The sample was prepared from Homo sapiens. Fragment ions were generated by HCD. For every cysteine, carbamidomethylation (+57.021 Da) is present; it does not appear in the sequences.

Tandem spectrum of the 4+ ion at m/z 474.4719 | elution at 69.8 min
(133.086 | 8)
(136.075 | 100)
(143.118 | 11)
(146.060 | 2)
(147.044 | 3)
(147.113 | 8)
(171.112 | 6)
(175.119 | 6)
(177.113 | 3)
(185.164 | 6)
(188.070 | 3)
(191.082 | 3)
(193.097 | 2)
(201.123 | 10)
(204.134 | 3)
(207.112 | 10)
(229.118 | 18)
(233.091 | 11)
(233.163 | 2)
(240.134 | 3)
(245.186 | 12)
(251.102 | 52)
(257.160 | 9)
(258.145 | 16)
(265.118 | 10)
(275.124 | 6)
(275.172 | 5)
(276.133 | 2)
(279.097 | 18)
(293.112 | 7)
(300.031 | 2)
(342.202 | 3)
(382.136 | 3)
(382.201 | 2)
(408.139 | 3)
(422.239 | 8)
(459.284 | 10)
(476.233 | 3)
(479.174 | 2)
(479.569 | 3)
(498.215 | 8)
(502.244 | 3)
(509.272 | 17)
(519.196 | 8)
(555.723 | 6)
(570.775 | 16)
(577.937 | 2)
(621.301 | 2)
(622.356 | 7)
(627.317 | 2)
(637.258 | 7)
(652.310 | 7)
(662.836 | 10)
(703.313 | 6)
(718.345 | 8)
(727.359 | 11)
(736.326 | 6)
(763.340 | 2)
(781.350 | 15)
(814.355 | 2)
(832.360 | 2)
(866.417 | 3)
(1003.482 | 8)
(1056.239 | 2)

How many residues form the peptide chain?
Peptide length = 15 residues.

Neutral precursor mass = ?
1893.858 Da, where the mass equals 4 times (m/z − 1.00728).

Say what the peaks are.
ion	m/z
immonium Y	136.075
y1	147.113
int(LS)	201.123
int(DL)	229.118
a2	251.102
y2-H2O	257.160
y2-NH3	258.145
int(YE-CO)	265.118
int(HH)	275.124
y2	275.172
int(FQ)	276.133
b2	279.097
int(YE)	293.112
int(HED)	382.136
int(DYE)	408.139
y3	422.239
int(DYEA)	479.174
y8 2+	502.244
y4	509.272
int(HHED)	519.196
y9 2+	570.775
y14 3+	577.937
y5	622.356
y10 2+	627.317
b10 2+	637.258
y11 2+	662.836
y12-H2O 2+	718.345
y12 2+	727.359
y7	866.417
y8	1003.482

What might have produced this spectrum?
YDYEAIHHEDLSFQK
Match confidence: 99%
Next best: -

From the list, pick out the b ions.
b2 and b10.

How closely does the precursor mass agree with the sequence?
Calc. m/z 474.4706, error +2.7 ppm.

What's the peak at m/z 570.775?
It is y9 2+ at m/z 570.775: the last 9 residues (HHEDLSFQK), charge 2+.

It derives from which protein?
Tyrosine-protein kinase HCK (HCK, P08631), residues 87 to 101.